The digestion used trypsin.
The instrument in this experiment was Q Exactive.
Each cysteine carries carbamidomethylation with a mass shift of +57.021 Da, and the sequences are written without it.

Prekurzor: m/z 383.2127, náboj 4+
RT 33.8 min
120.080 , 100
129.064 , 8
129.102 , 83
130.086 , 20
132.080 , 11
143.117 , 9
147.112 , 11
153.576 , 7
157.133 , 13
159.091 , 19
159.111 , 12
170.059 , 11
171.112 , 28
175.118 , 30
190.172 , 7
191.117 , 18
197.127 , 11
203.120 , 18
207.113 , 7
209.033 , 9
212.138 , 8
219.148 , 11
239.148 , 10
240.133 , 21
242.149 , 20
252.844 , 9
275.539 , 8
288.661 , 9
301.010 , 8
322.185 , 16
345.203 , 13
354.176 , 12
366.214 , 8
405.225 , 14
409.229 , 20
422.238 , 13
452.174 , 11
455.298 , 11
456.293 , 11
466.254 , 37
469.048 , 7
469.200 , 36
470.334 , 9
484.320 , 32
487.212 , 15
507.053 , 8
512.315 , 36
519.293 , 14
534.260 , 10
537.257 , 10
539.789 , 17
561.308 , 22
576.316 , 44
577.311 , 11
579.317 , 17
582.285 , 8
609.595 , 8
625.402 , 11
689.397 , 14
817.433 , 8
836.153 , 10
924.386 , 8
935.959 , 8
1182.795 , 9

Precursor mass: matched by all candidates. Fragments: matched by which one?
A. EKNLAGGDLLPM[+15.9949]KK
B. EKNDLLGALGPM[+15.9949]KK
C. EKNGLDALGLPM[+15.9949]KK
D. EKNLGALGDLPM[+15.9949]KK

B, EKNDLLGALGPM[+15.9949]KK.

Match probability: 99%
Peak annotations: 129.102 is y(1)-H2O, 130.086 is y(1)-NH3, 147.112 is y(1), 240.133 is b(2)-H2O, 242.149 is internal LGA, 288.661 is y(5)^2, 345.203 is y(6)^2, 354.176 is b(3)-H2O, 409.229 is y(8)^2, 422.238 is y(3), 455.298 is y(4)-CH4SO, 469.200 is b(4)-H2O, 487.212 is b(4), 512.315 is y(5)-CH4SO, 519.293 is y(4), 576.316 is y(5), 582.285 is b(5)-H2O, 625.402 is y(6)-CH4SO, 689.397 is y(6)